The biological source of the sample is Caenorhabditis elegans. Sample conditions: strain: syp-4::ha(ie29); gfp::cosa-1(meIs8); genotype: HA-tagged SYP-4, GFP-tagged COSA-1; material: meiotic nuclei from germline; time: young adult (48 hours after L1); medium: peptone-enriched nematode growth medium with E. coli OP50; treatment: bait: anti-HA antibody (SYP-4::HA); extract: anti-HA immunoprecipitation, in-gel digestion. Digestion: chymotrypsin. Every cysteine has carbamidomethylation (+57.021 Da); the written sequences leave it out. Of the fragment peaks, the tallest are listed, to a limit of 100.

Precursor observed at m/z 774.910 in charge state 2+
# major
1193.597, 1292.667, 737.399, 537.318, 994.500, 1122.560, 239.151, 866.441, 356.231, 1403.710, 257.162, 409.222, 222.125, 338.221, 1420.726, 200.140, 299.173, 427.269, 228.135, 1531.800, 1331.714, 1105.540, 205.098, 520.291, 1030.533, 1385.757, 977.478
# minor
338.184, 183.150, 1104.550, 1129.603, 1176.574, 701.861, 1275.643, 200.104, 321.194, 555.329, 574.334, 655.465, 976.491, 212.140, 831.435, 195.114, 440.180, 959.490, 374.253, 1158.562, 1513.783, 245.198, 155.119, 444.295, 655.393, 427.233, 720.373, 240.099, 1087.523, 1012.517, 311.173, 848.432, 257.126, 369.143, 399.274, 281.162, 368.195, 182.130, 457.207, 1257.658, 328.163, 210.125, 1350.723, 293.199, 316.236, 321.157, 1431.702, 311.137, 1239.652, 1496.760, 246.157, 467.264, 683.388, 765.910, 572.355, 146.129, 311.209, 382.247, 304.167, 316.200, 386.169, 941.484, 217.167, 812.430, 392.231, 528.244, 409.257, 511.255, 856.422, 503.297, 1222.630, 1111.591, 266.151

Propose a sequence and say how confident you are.
#1 KQVAQQEAEKARY 0.99

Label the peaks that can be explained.
internal AQ 200.104 | internal KA 200.140 | internal QV 228.135 | b2-H2O 239.151 | internal QQ 257.126 | b2 257.162 | internal QVA 299.173 | y2-NH3 321.157 | internal AQQ 328.163 | y2 338.184 | b3-H2O 338.221 | b3 356.231 | internal QQE 386.169 | a4 399.274 | y3 409.222 | b4-H2O 409.257 | internal QVAQ 427.233 | b4 427.269 | internal AQQE 457.207 | y4-NH3 520.291 | y4 537.318 | b5 555.329 | a6 655.393 | b6 683.388 | y12-H2O++ 701.861 | y6-NH3 720.373 | y6 737.399 | parent-H2O++ 765.910 | b7 812.430 | y7-H2O 848.432 | y7 866.441 | y8-H2O 976.491 | y8-NH3 977.478 | y8 994.500 | b9 1012.517 | y9-H2O 1104.550 | y9-NH3 1105.540 | y9 1122.560 | y10-NH3 1176.574 | y10 1193.597 | y11-NH3 1275.643 | y11 1292.667 | b12-NH3 1350.723 | y12-NH3 1403.710 | y12 1420.726

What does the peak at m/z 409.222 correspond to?
Peak at m/z 409.222, assigned y3: the last 3 residues (ARY), charge 1+.

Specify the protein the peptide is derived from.
Mitochondrial prohibitin complex protein 1 (phb-1, Q9BKU4), residues 189 to 201.

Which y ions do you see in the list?
y2, y3, y4, y6, y7, y8, y9, y10, y11 and y12.

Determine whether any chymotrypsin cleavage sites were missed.
Count: 0.